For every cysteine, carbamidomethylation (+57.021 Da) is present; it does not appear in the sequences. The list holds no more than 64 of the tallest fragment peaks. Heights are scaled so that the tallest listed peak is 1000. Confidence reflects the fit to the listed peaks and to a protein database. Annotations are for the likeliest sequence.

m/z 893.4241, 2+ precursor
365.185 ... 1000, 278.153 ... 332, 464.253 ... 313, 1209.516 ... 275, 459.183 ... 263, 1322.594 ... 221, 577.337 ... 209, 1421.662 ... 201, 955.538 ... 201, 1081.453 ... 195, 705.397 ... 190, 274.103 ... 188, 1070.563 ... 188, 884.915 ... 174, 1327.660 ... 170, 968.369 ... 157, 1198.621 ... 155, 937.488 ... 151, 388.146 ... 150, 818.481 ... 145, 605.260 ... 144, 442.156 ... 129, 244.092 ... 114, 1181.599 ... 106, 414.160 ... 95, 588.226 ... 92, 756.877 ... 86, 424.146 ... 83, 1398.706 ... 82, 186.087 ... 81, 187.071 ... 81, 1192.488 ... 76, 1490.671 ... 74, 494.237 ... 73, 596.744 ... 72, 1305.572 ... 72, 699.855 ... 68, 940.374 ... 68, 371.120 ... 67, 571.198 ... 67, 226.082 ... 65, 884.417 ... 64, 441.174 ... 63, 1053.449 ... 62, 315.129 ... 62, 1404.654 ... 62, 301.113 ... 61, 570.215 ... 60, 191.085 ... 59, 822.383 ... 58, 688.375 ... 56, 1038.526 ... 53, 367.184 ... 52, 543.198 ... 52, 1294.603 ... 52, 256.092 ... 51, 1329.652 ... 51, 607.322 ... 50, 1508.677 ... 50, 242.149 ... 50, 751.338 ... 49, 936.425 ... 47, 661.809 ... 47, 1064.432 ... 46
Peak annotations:
m/z 278.153: y2 +MK
m/z 365.185: y3 +S
m/z 464.253: y4 +V
m/z 577.337: y5 +L
m/z 705.397: y6 +Q
m/z 818.481: y7 +L
m/z 955.538: y8 +H
m/z 1070.563: y9 +D
m/z 1198.621: y10 +Q
m/z 1327.660: y11 +E
m/z 1398.706: y12 +A
m/z 699.855: y12++
m/z 756.877: y13++ +N
m/z 274.103: b3 +SGE
m/z 388.146: b4 +N
m/z 459.183: b5 +A
m/z 588.226: b6 +E
m/z 968.369: b9 +QDH
m/z 1081.453: b10 +L
m/z 1209.516: b11 +Q
m/z 605.260: b11++
m/z 1322.594: b12 +L
m/z 1421.662: b13 +V
m/z 688.375: y6-NH3
m/z 1181.599: y10-NH3
m/z 256.092: b3-H2O
m/z 371.120: b4-NH3
m/z 441.174: b5-H2O
m/z 442.156: b5-NH3
m/z 570.215: b6-H2O
m/z 571.198: b6-NH3
m/z 1064.432: b10-NH3
m/z 1192.488: b11-NH3
m/z 596.744: b11-NH3++
m/z 1305.572: b12-NH3
m/z 940.374: a9
m/z 1294.603: a12
m/z 884.417: precursor-H2O++
m/z 884.915: precursor-NH3++
m/z 186.087: int NA
m/z 187.071: int GE
m/z 226.082: int EN-H2O
m/z 242.149: int LQ
m/z 244.092: int EN
m/z 301.113: int GEN
m/z 315.129: int ENA
m/z 494.237: int QDHL
Suggested sequence: SGENAEQDHLQLVSMK
Match probability: 99%
Alternative assignments: none
PTMs: none; Theoretical neutral mass: 1784.8363 Da; Explained intensity: 86%; Protein's organism: Ruegeria pomeroyi; Neutral mass: 1784.834 Da; Order not fixed by the main ion series: S1-E3, M15-K16

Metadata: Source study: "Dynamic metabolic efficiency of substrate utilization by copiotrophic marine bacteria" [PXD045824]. The study's record names Alteromonas macleodii and Ruegeria pomeroyi DSS-3. Experimental condition: strain: DSS-3; material: cells; medium: acetate. Cleaved with trypsin. Instrument | Orbitrap Fusion.